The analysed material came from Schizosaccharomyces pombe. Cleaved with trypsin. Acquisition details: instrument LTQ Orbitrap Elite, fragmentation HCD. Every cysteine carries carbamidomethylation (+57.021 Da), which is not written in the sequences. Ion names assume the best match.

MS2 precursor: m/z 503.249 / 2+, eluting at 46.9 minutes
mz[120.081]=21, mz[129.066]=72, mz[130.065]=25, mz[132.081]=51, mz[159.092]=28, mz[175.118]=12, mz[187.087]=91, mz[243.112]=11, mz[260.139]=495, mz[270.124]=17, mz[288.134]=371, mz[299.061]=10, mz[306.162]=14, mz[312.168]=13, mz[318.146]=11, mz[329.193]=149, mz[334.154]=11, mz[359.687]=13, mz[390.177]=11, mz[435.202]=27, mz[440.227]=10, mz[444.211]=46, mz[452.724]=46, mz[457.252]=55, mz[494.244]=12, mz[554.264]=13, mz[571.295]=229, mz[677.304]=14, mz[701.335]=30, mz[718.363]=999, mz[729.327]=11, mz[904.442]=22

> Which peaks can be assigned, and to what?
y1 +R 175.118
y3 +PG 329.193
y4 +Q 457.252
y5 +N 571.295
y6 +F 718.363
y6++ 359.687
y7 +W 904.442
y7++ 452.724
b2 +TW 288.134
b3 +F 435.202
b5 +NQ 677.304
y3-NH3 312.168
y4-NH3 440.227
y5-NH3 554.264
y6-NH3 701.335
y7-NH3++ 444.211
b2-H2O 270.124
a2 260.139
p-H2O++ 494.244
int(WF-CO) 306.162
int(WF) 334.154
int(FNQ) 390.177
imm. F 120.081
imm. W 159.092

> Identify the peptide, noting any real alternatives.
TWFNQPGR
Probability correct: 99%
Competing matches: none